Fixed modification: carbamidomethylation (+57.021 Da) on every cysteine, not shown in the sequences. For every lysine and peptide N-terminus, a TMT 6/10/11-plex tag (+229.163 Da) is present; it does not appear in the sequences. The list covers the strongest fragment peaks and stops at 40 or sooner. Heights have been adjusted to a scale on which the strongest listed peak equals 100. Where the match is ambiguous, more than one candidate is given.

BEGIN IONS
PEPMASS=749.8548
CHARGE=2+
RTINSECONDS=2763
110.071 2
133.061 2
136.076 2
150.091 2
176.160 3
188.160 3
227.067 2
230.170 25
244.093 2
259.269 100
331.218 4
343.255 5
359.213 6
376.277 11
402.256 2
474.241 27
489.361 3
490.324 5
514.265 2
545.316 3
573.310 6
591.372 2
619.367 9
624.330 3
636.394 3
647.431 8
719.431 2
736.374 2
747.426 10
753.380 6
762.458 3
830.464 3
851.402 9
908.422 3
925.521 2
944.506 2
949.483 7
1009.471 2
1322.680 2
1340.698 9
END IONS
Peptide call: LFEQM(ox)NTQEN - fairly high, 90%
Elemental formula: C60[13C]4H100N15[15N]O23S; Calculated monoisotopic mass: 1497.6972 Da; Error: -1.5 ppm; Matched intensity: 22%; Bond coverage: 5 of 9; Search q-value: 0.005; Organism: Bacillus subtilis
Peak identities:
230.170: tag ion
747.426: b4
619.367: b3
343.255: b1
490.324: b2
830.464: b5-64
944.506: b6-64
719.431: a4
244.093: y2-18
133.061: y1
591.372: a3
Another precursor seems to contribute: EDVYDGTLK/2 at m/z 749.41, with y1 376.277, b2 474.241, y2 489.361, b3 573.310, y4 647.431, b4 736.374, y5 762.458, b5 851.402, b6 908.422, y6 925.521, b7 1009.471

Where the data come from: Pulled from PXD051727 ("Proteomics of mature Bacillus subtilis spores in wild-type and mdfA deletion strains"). Material from Bacillus subtilis PY79 was analysed. Recorded for this sample: strain: PY79; material: mature spores; extract: high pH reversed-phase peptide fraction; fraction: 1. Enzyme used for proteolysis: trypsin. Instrument | Orbitrap Fusion.